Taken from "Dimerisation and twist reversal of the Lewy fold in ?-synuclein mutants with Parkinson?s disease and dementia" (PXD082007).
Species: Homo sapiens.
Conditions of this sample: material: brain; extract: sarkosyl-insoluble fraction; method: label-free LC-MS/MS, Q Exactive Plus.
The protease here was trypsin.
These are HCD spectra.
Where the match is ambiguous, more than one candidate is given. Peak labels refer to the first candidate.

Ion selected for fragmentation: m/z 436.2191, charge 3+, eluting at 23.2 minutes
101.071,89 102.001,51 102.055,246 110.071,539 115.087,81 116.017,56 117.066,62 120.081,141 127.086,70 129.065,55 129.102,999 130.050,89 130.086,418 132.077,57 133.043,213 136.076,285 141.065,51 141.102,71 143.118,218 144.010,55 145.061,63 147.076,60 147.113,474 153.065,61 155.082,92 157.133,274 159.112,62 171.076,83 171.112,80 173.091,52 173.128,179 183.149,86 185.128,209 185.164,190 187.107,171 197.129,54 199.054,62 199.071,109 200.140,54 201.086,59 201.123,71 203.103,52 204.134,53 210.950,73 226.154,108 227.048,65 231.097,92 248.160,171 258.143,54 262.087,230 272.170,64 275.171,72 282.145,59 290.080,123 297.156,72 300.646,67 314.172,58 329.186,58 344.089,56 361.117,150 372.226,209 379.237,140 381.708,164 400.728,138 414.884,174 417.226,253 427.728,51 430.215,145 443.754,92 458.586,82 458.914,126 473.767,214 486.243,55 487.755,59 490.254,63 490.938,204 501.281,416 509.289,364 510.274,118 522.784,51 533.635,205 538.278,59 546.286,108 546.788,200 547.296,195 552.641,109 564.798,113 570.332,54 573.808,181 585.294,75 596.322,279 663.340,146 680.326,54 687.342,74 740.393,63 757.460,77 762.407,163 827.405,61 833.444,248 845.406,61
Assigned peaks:
| m/z | ion |
|---|---|
| 129.102 | y1-H2O+ |
| 147.113 | y1+ |
| 130.086 | y1-NH3+ |
| 509.289 | y10++ |
| 417.226 | y8++ |
| 833.444 | y8+ |
| 102.055 | imm(E) |
| 262.087 | a2+ |
| 473.767 | y9++ |
| 133.043 | a1+ |
| 573.808 | y11++ |
| 381.708 | y7++ |
| 762.407 | y7+ |
| 361.117 | b3+ |
| 663.340 | y6+ |
| 430.215 | parent-H2O+++ |
| 290.080 | b2+ |
| 564.798 | y11-H2O++ |
| 314.172 | int(EAL) |
| 258.143 | y2-H2O+ |
| 173.091 | y3-H2O++ |
Potential peptides:
1. C[+57.0215]EALAVGRSSEK (confidence 99%)
Modified residues: carbamidomethylation on C1; Formula: C52H91N17O20S; Precursor mass error: +0.6 ppm; Intensity explained: 37%; Bond coverage: 7 of 11; Protein's organism: Homo sapiens; Order not fixed by the main ion series: G7-E11